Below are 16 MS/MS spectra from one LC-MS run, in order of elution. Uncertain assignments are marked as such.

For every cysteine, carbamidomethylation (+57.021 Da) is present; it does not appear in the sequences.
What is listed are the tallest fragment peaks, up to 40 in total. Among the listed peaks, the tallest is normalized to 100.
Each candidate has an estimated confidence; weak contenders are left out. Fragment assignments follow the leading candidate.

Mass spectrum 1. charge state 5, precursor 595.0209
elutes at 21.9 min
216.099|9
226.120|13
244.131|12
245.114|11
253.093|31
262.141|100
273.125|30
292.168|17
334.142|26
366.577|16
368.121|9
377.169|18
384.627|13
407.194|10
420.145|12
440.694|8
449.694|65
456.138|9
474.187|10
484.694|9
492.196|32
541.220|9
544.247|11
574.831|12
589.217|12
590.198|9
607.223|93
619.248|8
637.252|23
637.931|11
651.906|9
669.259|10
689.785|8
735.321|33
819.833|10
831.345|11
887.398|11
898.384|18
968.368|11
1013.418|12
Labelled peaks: no ion series assigned
Putative IDs: no reliable match

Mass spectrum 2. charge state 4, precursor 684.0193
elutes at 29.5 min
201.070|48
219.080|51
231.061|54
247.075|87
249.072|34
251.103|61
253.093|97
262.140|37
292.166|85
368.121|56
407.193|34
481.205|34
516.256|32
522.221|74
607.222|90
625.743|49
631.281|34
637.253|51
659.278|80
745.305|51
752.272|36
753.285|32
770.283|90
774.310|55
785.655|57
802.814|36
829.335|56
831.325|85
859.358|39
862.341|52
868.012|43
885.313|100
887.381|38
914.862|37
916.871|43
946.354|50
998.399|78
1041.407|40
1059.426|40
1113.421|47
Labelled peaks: no ion series assigned
Putative IDs: no reliable match

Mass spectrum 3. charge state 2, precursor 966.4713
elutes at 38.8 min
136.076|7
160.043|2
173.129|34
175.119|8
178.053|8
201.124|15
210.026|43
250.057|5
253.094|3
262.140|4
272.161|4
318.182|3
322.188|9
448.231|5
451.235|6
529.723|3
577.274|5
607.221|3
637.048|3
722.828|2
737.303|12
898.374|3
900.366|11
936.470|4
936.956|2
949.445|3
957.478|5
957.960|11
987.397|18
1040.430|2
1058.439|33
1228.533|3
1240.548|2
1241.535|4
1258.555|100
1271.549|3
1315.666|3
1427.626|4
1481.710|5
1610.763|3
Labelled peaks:
| m/z | ion |
|---|---|
| 175.12 | y1 +R |
| 322.19 | y2 +F |
| 451.24 | y3 +E |
| 722.83 | y12^2 |
| 318.18 | b3 +FGL |
| 1481.71 | b14 |
| 1610.76 | b15 +E |
| 1271.55 | y10-NH3 |
| 1427.63 | y12-NH3 |
| 957.48 | parent-H2O^2 |
| 957.96 | parent-NH3^2 |
Putative IDs:
- FGLAVGVHNEEGRDEFR [very likely]
Bond coverage: 5 of 16

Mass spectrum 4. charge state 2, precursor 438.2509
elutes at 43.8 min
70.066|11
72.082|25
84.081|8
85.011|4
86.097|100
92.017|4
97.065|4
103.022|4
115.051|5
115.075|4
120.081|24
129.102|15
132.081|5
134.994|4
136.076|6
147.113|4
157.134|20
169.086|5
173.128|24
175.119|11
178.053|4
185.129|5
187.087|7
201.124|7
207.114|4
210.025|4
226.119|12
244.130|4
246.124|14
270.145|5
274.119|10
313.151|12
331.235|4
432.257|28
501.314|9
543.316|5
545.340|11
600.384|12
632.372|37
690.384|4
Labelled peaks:
| m/z | ion |
|---|---|
| 175.12 | y1 +R |
| 432.26 | y4 +VGT |
| 545.34 | y5 +L |
| 632.37 | y6 +S |
| 244.13 | b2 +DK |
| 543.32 | b5 +SLV |
| 226.12 | b2-H2O |
| 313.15 | b3-H2O |
| 173.13 | internal-SL-CO |
| 201.12 | internal-SL |
| 72.08 | immonium V |
| 84.08 | immonium K-NH3 |
| 86.10 | immonium L/I |
Putative IDs:
- DKSLVGTR [very likely]
Bond coverage: 5 of 7

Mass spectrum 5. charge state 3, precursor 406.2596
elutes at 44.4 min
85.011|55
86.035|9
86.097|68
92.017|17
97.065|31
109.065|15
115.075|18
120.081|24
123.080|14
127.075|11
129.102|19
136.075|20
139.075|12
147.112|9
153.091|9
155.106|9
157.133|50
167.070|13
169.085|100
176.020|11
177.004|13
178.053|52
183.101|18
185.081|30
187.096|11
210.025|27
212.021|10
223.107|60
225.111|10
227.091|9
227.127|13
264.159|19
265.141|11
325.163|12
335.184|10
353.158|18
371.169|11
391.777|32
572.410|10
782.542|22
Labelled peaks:
| m/z | ion |
|---|---|
| 147.11 | y1 +K |
| 572.41 | y5 |
| 782.54 | y7 +PL |
| 391.78 | y7^2 |
| 129.10 | y1-H2O |
| 157.13 | a2 |
| 86.10 | immonium L/I |
| 136.08 | immonium Y |
Putative IDs:
- ALSYPLKLIAK [very likely]
Bond coverage: 3 of 10

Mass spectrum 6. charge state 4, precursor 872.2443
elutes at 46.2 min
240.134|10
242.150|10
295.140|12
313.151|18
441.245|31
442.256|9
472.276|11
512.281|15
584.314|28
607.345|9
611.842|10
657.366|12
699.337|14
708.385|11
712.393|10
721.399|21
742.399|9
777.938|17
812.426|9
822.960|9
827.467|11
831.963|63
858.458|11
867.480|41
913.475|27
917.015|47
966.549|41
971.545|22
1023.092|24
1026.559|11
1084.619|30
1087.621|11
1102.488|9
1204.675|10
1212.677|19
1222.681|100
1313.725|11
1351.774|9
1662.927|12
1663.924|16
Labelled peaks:
| m/z | ion |
|---|---|
| 584.31 | y5 |
| 699.34 | y6 +D |
| 812.43 | y7 +I |
| 913.48 | y8 +T |
| 1026.56 | y9 +I |
| 1222.68 | y11 +PV |
| 611.84 | y11^2 |
| 1662.93 | y15 |
| 831.96 | y15^2 |
| 867.48 | y16^2 +A |
| 917.02 | y17^2 +V |
| 966.55 | y18^2 +V |
| 1023.09 | y19^2 +L |
| 472.28 | b4 |
| 858.46 | b7 +KEE |
| 971.55 | b8 +L |
| 1084.62 | b9 +L |
| 1212.68 | b10 +Q |
| 1313.73 | b11 +T |
| 657.37 | b11^2 |
| 721.40 | b12^2 +Q |
| 777.94 | b13^2 +L |
| 827.47 | b14^2 +V |
| 1204.68 | y11-H2O |
| 822.96 | y15-H2O^2 |
| 712.39 | b6-NH3 |
| 242.15 | internal-LQ |
| 295.14 | internal-PSQ-H2O |
| 313.15 | internal-PSQ |
| 441.25 | internal-PSQK |
| 1663.92 | y15+i |
Putative IDs:
- TKLEKEELLQTQLVVAPSQKPVITIDHQATK [near certain]
Bond coverage: 17 of 30
Protein's organism: Arabidopsis thaliana

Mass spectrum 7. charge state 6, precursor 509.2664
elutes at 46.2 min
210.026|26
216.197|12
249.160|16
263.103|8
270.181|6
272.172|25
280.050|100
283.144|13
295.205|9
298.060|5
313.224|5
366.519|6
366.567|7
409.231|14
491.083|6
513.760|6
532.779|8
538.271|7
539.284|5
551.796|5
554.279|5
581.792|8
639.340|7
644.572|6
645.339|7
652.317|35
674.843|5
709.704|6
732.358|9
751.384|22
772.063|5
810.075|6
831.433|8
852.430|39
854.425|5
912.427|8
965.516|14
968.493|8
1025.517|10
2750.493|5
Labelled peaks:
| m/z | ion |
|---|---|
| 272.17 | y2 +PR |
| 409.23 | y3 +H |
| 538.27 | y4 +E |
| 652.32 | y5 +N |
| 751.38 | y6 +V |
| 852.43 | y7 +T |
| 965.52 | y8 +L |
| 551.80 | y9^2 +H |
| 709.70 | y18^3 |
| 810.08 | y21^3 +DSV |
| 313.22 | b3 +AKL |
Putative IDs:
- AKLYFDSVGHYSRPDVLHLTVNEHPR [very likely]
Bond coverage: 11 of 25

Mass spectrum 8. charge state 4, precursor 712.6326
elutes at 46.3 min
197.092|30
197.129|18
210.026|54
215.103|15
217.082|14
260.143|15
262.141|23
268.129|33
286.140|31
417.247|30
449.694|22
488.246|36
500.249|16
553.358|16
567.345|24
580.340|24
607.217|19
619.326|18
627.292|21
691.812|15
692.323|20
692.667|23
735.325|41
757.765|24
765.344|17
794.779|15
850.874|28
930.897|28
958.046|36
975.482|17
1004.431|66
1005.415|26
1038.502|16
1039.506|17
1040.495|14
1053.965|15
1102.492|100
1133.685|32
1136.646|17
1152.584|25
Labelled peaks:
| m/z | ion |
|---|---|
| 553.36 | y4 |
| 1133.69 | y9 |
| 567.35 | y9^2 |
| 958.05 | y17^2 |
| 757.77 | y20^3 +PMK |
| 215.10 | b2 +(ac)-AT |
| 286.14 | b3 +A |
| 197.09 | b2-H2O |
| 268.13 | b3-H2O |
Putative IDs:
- (ac)-ATAYQPMKPGKAGLEEPLEQIHKIR [very likely]
Bond coverage: 6 of 24

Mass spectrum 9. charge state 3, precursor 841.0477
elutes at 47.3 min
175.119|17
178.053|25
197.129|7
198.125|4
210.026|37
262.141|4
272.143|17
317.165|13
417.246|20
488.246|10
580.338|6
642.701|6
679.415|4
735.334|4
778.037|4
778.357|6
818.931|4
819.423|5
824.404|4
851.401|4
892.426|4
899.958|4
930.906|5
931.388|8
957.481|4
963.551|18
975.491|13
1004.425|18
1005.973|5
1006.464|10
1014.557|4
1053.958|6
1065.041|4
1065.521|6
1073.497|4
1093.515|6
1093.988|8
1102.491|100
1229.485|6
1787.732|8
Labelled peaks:
| m/z | ion |
|---|---|
| 175.12 | y1 +R |
| 417.25 | y3 +LE |
| 975.49 | y8 |
| 488.25 | y8^2 |
| 930.91 | y15^2 |
| 1004.43 | y16^2 +F |
| 1053.96 | y17^2 +V |
| 1102.49 | y18^2 +P |
| 735.33 | y18^3 |
| 957.48 | y8-H2O |
| 1073.50 | y9-NH3 |
| 1093.99 | y18-NH3^2 |
| 197.13 | internal-PV |
Putative IDs:
- (ac)-M(ox)KPVFCGNFEYDARESDLER [very likely]
Bond coverage: 7 of 19

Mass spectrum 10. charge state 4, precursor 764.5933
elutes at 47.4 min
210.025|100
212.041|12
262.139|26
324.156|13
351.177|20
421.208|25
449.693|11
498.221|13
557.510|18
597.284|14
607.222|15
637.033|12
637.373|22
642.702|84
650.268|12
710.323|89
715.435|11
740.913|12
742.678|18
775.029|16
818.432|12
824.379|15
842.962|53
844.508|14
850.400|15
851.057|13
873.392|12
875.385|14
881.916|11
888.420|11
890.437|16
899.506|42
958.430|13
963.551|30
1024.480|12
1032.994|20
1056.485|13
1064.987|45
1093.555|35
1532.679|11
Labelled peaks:
| m/z | ion |
|---|---|
| 351.18 | b3 +VNH |
| 498.22 | b4 +M(ox) |
| 597.28 | b5 +V |
| 875.39 | b7 +YD |
| 650.27 | b10^2 +YCT |
| 1064.99 | b17^2 |
| 710.32 | b17^3 |
| 742.68 | b18^3 +P |
| 775.03 | b19^3 +P |
| 850.40 | b21^3 +PE |
| 1056.49 | b17-NH3^2 |
| 324.16 | internal-PPE |
| 421.21 | internal-PPPE |
Putative IDs:
- VNHM(ox)VYDYCTDKSRFPVPPPECSAGI [very likely]
Bond coverage: 9 of 25

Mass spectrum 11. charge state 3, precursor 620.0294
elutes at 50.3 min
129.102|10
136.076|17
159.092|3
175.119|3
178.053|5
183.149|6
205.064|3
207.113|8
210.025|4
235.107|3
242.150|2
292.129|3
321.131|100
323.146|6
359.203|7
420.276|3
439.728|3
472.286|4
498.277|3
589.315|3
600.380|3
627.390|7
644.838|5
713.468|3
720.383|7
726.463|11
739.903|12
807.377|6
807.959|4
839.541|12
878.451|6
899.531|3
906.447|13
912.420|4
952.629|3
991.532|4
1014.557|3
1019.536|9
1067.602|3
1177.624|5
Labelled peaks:
| m/z | ion |
|---|---|
| 627.39 | y5 |
| 726.46 | y6 +V |
| 839.54 | y7 +I |
| 420.28 | y7^2 |
| 952.63 | y8 +I |
| 807.38 | b7 |
| 906.45 | b8 +V |
| 1019.54 | b9 +I |
| 807.96 | b14^2 |
| 129.10 | y1-H2O |
| 878.45 | a8 |
| 991.53 | a9 |
Putative IDs:
- MFLRGDSVIIVLRNPK [very likely]
Bond coverage: 6 of 15
Likely interfering peptide: YAGM(ox)LQYDGELKLPSR, charge 3, m/z 619.64; its peaks: y1 175.12, b2 235.11, b3 292.13, y3 359.20, y4 472.29, y5 600.38, y6 713.47, y8 899.53, y9 1014.56, y10 1177.62

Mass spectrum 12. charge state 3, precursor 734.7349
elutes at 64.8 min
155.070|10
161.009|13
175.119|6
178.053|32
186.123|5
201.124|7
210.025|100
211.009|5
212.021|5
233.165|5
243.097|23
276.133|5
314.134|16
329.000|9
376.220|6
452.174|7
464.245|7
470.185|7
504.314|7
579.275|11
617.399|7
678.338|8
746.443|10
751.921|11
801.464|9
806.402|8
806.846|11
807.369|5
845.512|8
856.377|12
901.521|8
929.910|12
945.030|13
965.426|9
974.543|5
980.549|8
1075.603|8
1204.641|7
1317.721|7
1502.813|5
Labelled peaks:
| m/z | ion |
|---|---|
| 376.22 | y4 |
| 504.31 | y5 +K |
| 617.40 | y6 +I |
| 746.44 | y7 +E |
| 845.51 | y8 +V |
| 974.54 | y9 +E |
| 1075.60 | y10 +T |
| 1204.64 | y11 +E |
| 1317.72 | y12 +L |
| 1502.81 | y14 +GK |
| 751.92 | y14^2 |
| 801.46 | y15^2 +V |
| 901.52 | y17^2 +SL |
| 945.03 | y18^2 +S |
| 980.55 | y19^2 +A |
| 243.10 | b2 +(ac)-AE |
| 314.13 | b3 +A |
| 201.12 | y2-NH3 |
| 470.19 | b5-H2O |
Putative IDs:
- (ac)-AEASSLVGKLETEVEIKASAK [near certain]
Bond coverage: 14 of 20

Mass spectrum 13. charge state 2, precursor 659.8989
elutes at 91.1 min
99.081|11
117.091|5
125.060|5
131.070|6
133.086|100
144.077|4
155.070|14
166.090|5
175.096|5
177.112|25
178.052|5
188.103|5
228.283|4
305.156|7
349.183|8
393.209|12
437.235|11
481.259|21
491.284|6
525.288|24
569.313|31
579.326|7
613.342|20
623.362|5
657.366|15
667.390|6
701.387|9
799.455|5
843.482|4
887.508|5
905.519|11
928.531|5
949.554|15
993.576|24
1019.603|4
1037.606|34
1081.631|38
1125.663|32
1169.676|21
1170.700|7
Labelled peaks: no ion series assigned
Putative IDs: not identified

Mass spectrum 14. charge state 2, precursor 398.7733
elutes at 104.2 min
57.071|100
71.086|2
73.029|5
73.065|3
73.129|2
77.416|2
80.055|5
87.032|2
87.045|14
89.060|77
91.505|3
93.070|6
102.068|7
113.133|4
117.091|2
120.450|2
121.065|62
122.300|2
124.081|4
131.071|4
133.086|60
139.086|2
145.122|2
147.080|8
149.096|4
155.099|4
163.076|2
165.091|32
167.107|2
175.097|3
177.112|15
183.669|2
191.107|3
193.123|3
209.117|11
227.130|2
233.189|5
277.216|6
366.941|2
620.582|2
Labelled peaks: no ion series assigned
Putative IDs: unknown

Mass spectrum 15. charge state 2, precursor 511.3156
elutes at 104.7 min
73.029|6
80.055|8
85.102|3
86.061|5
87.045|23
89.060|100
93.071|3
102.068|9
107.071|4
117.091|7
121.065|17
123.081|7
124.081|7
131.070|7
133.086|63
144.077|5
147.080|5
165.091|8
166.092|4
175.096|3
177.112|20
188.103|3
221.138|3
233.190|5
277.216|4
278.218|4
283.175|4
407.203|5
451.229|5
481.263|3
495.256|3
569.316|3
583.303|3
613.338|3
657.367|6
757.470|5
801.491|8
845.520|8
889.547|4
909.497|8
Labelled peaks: no ion series assigned
Putative IDs: unknown

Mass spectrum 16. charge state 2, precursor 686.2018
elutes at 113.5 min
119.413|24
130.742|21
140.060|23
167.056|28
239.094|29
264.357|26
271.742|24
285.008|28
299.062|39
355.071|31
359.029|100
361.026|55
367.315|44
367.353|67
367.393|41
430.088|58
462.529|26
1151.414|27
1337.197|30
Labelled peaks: no ion series assigned
Putative IDs: unidentified

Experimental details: Sample from Arabidopsis thaliana. Sample details: strain: Col-0; material: seedlings; time: 2 weeks old. Proteins were proteolysed with trypsin. The instrument in this experiment was Q Exactive; ions were fragmented by HCD.